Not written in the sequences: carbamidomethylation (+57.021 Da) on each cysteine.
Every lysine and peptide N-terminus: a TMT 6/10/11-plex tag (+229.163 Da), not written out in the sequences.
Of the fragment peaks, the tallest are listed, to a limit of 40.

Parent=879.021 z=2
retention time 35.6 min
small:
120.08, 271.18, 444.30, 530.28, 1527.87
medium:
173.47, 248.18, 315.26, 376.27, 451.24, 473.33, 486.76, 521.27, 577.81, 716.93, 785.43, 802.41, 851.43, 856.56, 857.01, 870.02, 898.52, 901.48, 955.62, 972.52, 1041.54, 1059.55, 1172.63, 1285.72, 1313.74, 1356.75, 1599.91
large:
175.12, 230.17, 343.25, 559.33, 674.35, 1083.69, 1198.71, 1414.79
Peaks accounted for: 230.17 intact tag; 1083.69 y10+; 1414.79 y13+; 674.35 b4+; 1198.71 y11+; 559.33 b3+; 343.25 b1+; 175.12 y1+; 802.41 b5+; 315.26 a1+; 870.02 parent-H2O++; 856.56 y8+; 901.48 b6+; 1313.74 y12+; 1059.55 b8+; 1172.63 b9+; 1041.54 b8-H2O+; 972.52 b7+; 1356.75 b11+; 955.62 y9+; 1285.72 b10+; 444.30 b2+; 271.18 y2-NH3+
Putative peptide: ITDDQVASLIAILR (prob. 0.99)
Bond coverage: 12 of 13 | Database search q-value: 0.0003 | Organism: Chaetomium thermophilum | Precursor neutral mass: 1756.027 Da

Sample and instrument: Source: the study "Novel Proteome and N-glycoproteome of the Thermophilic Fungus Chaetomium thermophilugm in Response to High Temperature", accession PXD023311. The sample was sourced from Thermochaetoides thermophila. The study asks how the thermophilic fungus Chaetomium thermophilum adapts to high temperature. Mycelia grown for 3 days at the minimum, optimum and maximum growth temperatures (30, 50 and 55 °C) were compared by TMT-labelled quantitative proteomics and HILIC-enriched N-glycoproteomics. Conditions of this sample: strain: CGMCC 3.17990; material: mycelium; medium: CCM medium; time: 3 days growth; temperature: 30, 50 and 55 °C mixed in one TMT set; fraction: 18. The peptides come from proteins digested with trypsin. Instrument: Q Exactive Plus (fragmentation by HCD).